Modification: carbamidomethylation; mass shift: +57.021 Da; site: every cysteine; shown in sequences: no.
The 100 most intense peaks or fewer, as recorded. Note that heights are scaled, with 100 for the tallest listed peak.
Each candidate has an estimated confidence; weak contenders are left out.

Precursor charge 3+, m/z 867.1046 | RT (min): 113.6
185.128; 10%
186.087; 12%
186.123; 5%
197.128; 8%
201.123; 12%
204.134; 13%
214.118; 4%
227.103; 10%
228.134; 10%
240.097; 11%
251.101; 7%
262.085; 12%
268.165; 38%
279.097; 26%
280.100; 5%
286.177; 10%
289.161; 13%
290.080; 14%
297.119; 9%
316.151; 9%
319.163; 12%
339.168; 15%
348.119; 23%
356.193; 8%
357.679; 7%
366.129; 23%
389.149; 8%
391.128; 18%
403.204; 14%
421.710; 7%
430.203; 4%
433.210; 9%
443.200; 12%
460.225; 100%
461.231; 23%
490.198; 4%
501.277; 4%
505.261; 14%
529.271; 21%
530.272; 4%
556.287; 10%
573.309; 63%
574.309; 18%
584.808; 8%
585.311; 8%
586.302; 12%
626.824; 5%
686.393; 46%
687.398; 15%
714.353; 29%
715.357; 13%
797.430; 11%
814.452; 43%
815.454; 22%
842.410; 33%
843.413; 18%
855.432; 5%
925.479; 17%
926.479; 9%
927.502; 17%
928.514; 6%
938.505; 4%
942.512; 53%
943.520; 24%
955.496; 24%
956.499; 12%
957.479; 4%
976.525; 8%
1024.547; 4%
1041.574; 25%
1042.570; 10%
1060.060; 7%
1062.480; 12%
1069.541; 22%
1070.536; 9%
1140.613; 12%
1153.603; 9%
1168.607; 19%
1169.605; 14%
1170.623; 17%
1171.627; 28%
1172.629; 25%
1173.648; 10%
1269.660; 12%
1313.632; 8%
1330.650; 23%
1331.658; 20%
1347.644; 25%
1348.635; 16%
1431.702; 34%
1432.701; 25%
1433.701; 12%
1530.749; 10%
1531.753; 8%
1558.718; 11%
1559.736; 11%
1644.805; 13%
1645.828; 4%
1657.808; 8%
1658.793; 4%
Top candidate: GRDTVGQQINVTCEVQQLLGNNR
Estimated confidence: firm, 99%
Mods: only the fixed ones; Chemical formula: C105H179N37O38S; Theoretical neutral mass: 2598.2932 Da; Intensity explained: 73%; Backbone bonds with an ion: 17 of 22; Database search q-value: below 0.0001; From protein: ATP synthase subunit beta, chloroplastic (atpB, Q2PMV0); Position in protein: 51-73; Protein's organism: Glycine max; Residues the ladder does not order: G1-T4, G6-Q7, N22-R23
Peak annotations: y2 (289.161) | y3 (403.204) | y4 (460.225) | y5 (573.309) | y6 (686.393) | y7 (814.452) | y8 (942.512) | y9 (1041.574) | y10 (1170.623) | y11 (1330.650) | y12 (1431.702) | y13 (1530.749) | y14 (1644.805) | b4 (430.203) | b5 (529.271) | b7 (714.353) | b7 2+ (357.679) | b8 (842.410) | b8 2+ (421.710) | b9 (955.496) | b10 (1069.541) | b11 (1168.607) | b11 2+ (584.808) | b12 (1269.660) | b14 (1558.718) | b15 (1657.808) | y4-NH3 (443.200) | y5-NH3 (556.287) | y7-NH3 (797.430) | y8-NH3 (925.479) | y9-NH3 (1024.547) | y10-NH3 (1153.603) | y11-NH3 (1313.632) | b12-NH3 2+ (626.824) | a5 (501.277) | a9 (927.502) | a11 (1140.613) | internal GQ (186.087) | internal NV-CO (186.123) | internal TV (201.123) | internal NV (214.118) | internal IN (228.134) | internal TC (262.085) | internal CE (290.080) | internal DTV (316.151) | internal QIN (356.193) | internal CEV (389.149) | internal TCE (391.128) | internal VTCE (490.198) | y4 iso1 (461.231) | b5 iso1 (530.272) | y5 iso1 (574.309) | b11 2+ iso1 (585.311) | y6 iso1 (687.398) | b7 iso1 (715.357) | y7 iso1 (815.454) | b8 iso1 (843.413) | y8-NH3 iso1 (926.479) | y8 iso1 (943.520) | b9 iso1 (956.499) | y9 iso1 (1042.570) | b10 iso1 (1070.536) | b11 iso1 (1169.605) | y11 iso1 (1331.658) | y12 iso1 (1432.701) | y12 iso2 (1433.701) | y13 iso1 (1531.753)
Probable co-eluting peptide: YDSILGTFDADVKPVGSNVISVDGK/3 at m/z 866.11, with y2 (204.134) | b2 (279.097) | y3 (319.163) | b3 (366.129) | y5 (505.261) | y12 (1171.627)

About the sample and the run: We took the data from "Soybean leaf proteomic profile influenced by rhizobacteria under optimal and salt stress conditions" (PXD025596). This one is from Glycine max. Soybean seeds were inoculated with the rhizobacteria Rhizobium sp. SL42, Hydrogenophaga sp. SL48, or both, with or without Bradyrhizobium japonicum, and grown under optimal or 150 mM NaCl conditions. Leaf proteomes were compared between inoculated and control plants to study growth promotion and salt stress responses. Leaf protein extracted with a plant total protein kit after methanol/acetone washes, tryptic digestion, shotgun LC-MS/MS on Orbitrap, Mascot search against soybean RefSeq. Digestion of the proteins employed trypsin. Spectrometer: Q Exactive HF.